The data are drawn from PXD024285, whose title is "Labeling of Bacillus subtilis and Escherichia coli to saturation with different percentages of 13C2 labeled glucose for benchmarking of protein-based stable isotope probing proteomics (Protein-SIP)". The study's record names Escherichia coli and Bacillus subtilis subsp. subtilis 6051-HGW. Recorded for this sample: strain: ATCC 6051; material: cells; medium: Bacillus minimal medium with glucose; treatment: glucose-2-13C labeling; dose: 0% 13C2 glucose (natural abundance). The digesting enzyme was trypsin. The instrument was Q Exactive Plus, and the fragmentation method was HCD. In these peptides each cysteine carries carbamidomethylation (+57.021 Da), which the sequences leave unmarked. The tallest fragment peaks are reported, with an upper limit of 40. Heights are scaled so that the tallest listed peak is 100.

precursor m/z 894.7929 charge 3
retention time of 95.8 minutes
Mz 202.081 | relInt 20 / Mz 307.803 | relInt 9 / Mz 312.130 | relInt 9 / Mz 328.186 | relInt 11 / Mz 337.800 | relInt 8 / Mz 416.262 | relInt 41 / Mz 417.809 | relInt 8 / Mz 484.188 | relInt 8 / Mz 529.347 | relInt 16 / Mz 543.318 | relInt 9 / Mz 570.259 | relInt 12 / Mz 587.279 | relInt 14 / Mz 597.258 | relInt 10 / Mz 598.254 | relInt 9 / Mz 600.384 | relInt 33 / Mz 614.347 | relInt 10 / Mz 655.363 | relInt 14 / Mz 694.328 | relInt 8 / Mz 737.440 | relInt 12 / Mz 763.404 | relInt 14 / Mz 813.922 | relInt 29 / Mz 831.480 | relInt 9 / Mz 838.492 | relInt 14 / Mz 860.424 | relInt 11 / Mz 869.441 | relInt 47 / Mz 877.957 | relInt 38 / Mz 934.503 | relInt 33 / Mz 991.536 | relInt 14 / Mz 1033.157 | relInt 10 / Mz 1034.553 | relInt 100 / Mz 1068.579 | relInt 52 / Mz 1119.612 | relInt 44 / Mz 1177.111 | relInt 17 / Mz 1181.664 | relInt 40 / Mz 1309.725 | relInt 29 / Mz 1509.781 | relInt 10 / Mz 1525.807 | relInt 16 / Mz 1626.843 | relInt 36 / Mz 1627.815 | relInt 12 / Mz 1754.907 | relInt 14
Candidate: NSQDGISLIQTAEGALTETHSILQR
Conf.: 0.90
Modifications: none
Chemical formula: C112H188N34O42
Calculated mass: 2681.3620 Da
Precursor error: -1.9 ppm
Bond coverage: 10 of 24
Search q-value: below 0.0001
Source protein: Flagellin (hag, A0AAX3RUD3)
Location: 65-89
Organism: Bacillus subtilis
Assigned peaks: y3 at 416.26, y4 at 529.35, y14 at 1525.81, y14^2+ at 763.40, y15 at 1626.84, y15^2+ at 813.92, y16 at 1754.91, y16^2+ at 877.96, y17^2+ at 934.50, y19^2+ at 1034.55, y21^2+ at 1119.61, y22^2+ at 1177.11, b2 at 202.08, y16-17^2+ at 869.44, b3-18 at 312.13, b5-18 at 484.19, b6-18 at 597.26, b6-17 at 598.25